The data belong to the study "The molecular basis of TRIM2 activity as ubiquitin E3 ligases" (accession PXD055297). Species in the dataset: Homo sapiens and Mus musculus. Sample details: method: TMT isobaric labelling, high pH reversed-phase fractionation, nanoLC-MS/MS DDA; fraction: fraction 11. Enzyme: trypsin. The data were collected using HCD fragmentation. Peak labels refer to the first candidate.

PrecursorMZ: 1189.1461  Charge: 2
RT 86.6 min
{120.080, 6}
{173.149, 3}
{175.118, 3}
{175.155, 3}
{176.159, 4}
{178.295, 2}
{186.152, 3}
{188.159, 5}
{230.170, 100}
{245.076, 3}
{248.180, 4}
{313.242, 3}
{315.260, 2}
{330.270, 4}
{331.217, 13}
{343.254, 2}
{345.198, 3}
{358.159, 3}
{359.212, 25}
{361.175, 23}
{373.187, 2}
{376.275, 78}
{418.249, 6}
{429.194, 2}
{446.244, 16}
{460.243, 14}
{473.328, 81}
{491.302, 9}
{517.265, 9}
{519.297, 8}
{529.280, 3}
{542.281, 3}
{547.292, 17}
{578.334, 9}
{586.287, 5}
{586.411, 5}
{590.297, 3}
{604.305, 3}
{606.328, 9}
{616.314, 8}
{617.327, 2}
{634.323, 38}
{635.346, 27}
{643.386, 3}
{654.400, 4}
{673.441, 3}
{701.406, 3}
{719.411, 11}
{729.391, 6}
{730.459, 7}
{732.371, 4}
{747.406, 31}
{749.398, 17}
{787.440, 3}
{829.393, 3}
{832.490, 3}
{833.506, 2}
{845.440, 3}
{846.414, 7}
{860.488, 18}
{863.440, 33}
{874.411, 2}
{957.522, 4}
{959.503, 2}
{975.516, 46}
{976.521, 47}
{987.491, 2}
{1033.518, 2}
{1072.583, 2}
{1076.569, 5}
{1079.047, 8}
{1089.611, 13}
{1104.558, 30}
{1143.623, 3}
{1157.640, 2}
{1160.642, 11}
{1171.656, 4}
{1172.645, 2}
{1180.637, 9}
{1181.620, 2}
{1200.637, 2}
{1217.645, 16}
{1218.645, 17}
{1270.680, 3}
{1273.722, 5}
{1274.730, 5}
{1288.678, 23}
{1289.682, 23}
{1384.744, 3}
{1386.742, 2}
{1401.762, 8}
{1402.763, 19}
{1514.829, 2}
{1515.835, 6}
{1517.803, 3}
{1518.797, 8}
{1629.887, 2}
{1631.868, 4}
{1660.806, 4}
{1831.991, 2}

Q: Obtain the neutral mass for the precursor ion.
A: That works out to 2376.278 Da: (m/z − 1.00728) × 2.

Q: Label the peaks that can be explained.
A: 230.170: intact tag, 245.076: int(DE), 331.217: a1, 358.159: int(LDE), 359.212: b1, 376.275: y1, 418.249: a2, 429.194: int(DELA), 446.244: b2, 491.302: y2, 519.297: a3, 529.280: b3-H2O, 547.292: b3, 578.334: y3, 606.328: a4, 616.314: b4-H2O, 634.323: b4, 719.411: a5, 729.391: b5-H2O, 732.371: y5-NH3, 747.406: b5, 749.398: y5, 832.490: a6, 846.414: y6-NH3, 860.488: b6, 863.440: y6, 959.503: y7-NH3, 975.516: b7, 976.521: y7, 1072.583: y8-NH3, 1076.569: a8, 1089.611: y8, 1104.558: b8, 1143.623: y9-NH3, 1160.642: y9, 1180.637: precursor-NH3^2+, 1217.645: b9, 1218.645: b9 iso1, 1270.680: b10-H2O, 1273.722: y10, 1274.730: y10 iso1, 1288.678: b10, 1289.682: b10 iso1, 1401.762: b11, 1402.763: y11, 1517.803: y12

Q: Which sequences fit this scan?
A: (tmt)-ESTSLLDELALINNGSDK(tmt)
How sure: 0.99

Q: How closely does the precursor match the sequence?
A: The calculated m/z comes out at 1189.1468, for an error of -0.6 ppm.